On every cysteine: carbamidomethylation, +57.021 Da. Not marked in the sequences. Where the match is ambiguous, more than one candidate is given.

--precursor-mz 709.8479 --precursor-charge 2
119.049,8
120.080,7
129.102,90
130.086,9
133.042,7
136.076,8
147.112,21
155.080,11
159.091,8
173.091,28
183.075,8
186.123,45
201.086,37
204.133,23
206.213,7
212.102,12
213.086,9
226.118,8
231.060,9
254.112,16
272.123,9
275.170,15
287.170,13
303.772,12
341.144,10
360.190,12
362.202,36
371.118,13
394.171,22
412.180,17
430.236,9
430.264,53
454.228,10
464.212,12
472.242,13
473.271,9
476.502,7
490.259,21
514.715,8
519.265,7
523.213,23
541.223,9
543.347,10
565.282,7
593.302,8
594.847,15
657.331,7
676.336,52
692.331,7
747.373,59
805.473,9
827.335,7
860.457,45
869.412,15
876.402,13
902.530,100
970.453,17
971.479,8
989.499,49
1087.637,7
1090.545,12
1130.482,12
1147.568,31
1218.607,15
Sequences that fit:
  EAAGTELAWQSAGK (very strong)
Chemical formula: C61H95N17O22; Calculated mass: 1417.6838 Da; Precursor mass error: -1.8 ppm; Matched intensity: 54%; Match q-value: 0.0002; Stretches of unproven order: E1-A2
What each peak is: 129.102 y1-H2O, 130.086 y1-NH3, 147.112 y1, 159.091 W immonium, 173.091 a2, 183.075 b2-H2O, 186.123 y2-H2O, 201.086 b2, 204.133 y2, 254.112 b3-H2O, 272.123 b3, 275.170 y3, 362.202 y4, 412.180 b5-H2O, 490.259 y5, 541.223 b6-H2O, 565.282 y11-H2O 2+, 676.336 y6, 747.373 y7, 860.457 y8, 989.499 y9, 1090.545 y10, 1147.568 y11, 1218.607 y12

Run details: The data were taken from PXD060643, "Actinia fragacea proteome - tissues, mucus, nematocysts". In terms of species, the sample is from Actinia fragacea. Digestion of the proteins employed trypsin. Recorded on Q Exactive HF.